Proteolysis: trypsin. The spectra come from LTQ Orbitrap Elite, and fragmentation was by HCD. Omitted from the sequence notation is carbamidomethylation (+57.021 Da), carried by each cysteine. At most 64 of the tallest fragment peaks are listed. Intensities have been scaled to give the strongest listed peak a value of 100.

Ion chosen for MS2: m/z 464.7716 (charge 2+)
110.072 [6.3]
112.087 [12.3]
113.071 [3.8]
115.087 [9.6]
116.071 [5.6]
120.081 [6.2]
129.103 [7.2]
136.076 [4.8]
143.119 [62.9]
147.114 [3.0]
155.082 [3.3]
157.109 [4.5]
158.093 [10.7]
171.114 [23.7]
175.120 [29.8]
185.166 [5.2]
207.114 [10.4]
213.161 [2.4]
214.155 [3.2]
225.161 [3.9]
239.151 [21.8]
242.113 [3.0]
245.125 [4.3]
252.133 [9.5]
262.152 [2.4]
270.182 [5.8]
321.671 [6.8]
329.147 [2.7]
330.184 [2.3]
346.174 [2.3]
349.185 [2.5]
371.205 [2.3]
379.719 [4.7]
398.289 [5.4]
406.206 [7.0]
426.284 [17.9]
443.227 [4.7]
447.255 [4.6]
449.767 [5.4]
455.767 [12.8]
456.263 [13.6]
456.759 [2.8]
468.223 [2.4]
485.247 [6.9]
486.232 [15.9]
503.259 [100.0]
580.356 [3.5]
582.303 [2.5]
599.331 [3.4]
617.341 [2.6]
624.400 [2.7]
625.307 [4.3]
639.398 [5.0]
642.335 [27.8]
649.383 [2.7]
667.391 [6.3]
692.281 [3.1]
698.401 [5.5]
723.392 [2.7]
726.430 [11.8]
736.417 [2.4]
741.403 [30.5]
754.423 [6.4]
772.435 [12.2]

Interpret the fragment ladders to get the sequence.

With m/z 464.7716 and charge 2+, the precursor has a neutral mass of 927.529 Da.

y series (read from the C-terminus; start 19.018, water plus a proton):
y1 175.120: +156.102 = R
y2 262.152: +87.032 = S
y3 349.185: +87.033 = S
y4 406.206: +57.021 = G
y5 503.259: +97.053 = P
How far from the last y ion to MH+? 425.28 = a gap that this step does not resolve

b ions: N-terminus first, starting mass one proton (1.007):
b2 171.114: +170.107 = a gap, perhaps A + V, or G + L/I
b3 270.182: +99.068 = V
b4 426.284: +156.102 = R
b6 580.356: +154.072 = a gap, perhaps G + P
b7 667.391: +87.035 = S
b8 754.423: +87.032 = S
The whole peptide (MH+ - H2O) lies 156.10 above the last b ion, matching R

That gives <gap 170.107>VRPGSSR; these steps do not settle the rest.

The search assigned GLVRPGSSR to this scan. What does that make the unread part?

- GL: calculated 170.106, observed 170.107
Calculated mass 927.525 Da; observed 927.529 Da.

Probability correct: 0.99
Matched peaks: 503.259 = y(5), 143.119 = a(2), 741.403 = y(7)-NH3, 175.120 = y(1), 642.335 = y(6)-NH3, 171.114 = b(2), 426.284 = b(4), 486.232 = y(5)-NH3, 456.263 = p-NH3^2, 455.767 = p-H2O^2, 112.087 = imm(R-NH3), 726.430 = a(8), 158.093 = y(1)-NH3, 252.133 = y(5)^2, 406.206 = y(4), 485.247 = y(5)-H2O, 321.671 = y(6)-NH3^2, 754.423 = b(8), 667.391 = b(7), 270.182 = b(3), 398.289 = a(4), 185.166 = LV-CO internal, 639.398 = a(7), 379.719 = y(7)^2, 157.109 = y(1)-H2O, 245.125 = y(2)-NH3, 580.356 = b(6), 155.082 = PG internal, 242.113 = PGS internal, 329.147 = PGSS internal, 649.383 = b(7)-H2O, 349.185 = y(3), 262.152 = y(2), 736.417 = b(8)-H2O, 213.161 = LV internal, 330.184 = y(6)^2, 371.205 = y(7)-NH3^2